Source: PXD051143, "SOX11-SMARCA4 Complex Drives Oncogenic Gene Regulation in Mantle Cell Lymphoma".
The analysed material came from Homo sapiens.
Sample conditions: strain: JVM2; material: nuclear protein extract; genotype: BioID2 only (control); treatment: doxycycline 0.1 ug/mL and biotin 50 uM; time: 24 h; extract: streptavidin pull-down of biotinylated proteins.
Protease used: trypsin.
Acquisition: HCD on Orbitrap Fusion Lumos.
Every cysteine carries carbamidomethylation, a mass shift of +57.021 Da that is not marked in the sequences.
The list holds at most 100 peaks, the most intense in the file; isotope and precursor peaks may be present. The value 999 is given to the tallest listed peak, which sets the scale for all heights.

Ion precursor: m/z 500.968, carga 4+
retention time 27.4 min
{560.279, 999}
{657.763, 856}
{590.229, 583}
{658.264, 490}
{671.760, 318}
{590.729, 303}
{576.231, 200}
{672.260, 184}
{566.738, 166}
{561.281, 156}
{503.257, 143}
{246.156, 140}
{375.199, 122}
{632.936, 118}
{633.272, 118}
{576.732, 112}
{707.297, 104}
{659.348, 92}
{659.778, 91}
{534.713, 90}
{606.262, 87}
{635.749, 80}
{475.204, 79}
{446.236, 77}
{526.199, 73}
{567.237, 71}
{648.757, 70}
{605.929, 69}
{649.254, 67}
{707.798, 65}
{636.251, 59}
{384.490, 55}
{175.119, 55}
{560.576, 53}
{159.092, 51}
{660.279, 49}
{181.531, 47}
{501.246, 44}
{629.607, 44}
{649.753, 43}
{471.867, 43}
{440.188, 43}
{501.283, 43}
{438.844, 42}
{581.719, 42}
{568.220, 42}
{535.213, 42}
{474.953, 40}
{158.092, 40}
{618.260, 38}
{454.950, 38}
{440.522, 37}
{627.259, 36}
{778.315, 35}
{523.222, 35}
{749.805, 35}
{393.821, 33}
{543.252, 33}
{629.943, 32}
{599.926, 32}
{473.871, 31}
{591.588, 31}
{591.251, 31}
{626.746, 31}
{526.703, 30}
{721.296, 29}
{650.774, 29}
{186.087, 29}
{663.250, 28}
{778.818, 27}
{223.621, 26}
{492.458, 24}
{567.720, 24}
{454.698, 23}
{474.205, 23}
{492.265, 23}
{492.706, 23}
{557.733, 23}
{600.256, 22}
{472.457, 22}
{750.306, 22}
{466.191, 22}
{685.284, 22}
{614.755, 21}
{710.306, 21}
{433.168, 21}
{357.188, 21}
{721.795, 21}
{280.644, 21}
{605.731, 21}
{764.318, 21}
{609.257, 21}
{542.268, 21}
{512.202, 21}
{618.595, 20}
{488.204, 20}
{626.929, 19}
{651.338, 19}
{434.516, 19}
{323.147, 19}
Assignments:
mz,ion
375.199,y4
446.236,y5 +A
223.621,y5(2+)
512.202,b5
357.188,y4-18
Proposed sequence: SSSYSEANEPDLQM(+15.99)ANGGK (60%)
Precursor neutral mass: 1999.843 Da